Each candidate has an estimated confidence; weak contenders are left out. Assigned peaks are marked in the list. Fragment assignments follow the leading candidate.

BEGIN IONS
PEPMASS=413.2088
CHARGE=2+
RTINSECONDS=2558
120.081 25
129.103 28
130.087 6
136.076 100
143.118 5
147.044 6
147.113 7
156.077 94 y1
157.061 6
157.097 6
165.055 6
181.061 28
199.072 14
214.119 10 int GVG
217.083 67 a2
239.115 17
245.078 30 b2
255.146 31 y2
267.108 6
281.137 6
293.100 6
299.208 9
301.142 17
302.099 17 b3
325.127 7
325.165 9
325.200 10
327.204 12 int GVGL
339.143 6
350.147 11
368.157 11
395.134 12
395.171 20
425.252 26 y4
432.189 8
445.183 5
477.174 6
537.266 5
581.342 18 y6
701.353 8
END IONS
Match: DEGVGLVH
Certainty: 99%
Elemental formula: C35H56N10O13 | Monoisotopic mass: 824.4028 Da | Mass error: +0.3 ppm | Intensity explained: 42% | Bond coverage: 5 of 7 | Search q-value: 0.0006 | Species: Homo sapiens | Neutral mass: 824.403 Da

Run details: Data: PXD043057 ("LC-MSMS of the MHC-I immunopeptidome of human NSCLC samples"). The sample derives from Homo sapiens. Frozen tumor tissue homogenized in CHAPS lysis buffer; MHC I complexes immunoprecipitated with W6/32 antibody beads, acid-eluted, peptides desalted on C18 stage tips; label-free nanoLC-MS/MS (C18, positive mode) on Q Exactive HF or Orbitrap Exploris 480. Digestion enzyme: none used.